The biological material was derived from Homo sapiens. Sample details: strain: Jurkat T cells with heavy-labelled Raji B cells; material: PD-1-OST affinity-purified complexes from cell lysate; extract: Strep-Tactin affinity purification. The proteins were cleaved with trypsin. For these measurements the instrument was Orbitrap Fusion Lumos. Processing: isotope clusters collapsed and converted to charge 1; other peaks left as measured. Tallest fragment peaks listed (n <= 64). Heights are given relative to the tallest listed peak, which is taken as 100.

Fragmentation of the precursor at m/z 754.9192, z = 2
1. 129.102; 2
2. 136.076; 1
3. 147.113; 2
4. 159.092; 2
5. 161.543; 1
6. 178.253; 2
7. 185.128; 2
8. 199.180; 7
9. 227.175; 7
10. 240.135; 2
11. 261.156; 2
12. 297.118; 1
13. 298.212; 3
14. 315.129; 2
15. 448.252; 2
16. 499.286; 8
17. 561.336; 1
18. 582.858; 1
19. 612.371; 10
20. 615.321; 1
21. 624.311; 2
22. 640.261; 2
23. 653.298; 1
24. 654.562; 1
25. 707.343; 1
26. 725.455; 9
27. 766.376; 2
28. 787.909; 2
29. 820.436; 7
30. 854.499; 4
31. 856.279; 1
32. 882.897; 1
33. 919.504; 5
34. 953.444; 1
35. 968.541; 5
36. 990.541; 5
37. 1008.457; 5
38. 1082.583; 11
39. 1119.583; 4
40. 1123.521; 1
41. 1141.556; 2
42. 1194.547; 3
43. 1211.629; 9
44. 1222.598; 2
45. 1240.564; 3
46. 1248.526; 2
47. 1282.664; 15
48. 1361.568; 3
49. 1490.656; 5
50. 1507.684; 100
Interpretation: LLAENNEIISNIR[+10.0083]
Estimated probability: 0.99
Molecular formula: C58[13C]6H111N15[15N]4O22
Theoretical neutral mass: 1507.8234 Da
Cleavages seen: 10 of 12
From protein: Alpha-mannosidase 2 (MAN2A1, Q16706)
Protein's organism: Homo sapiens
Observed mass: 1507.824 Da
Order taken from the database: S10-N11
Matched peaks: y11+ (1282.66) | y9+ (1082.58) | y5+ (612.37) | y6+ (725.46) | b11+ (1211.63) | y4+ (499.29) | a2+ (199.18) | b2+ (227.18) | y8+ (968.54) | y7+ (854.50) | b3+ (298.21) | int(AEN) (315.13) | y1+ (185.13) | b7-H2O+ (766.38) | int(AEN-H2O) (297.12)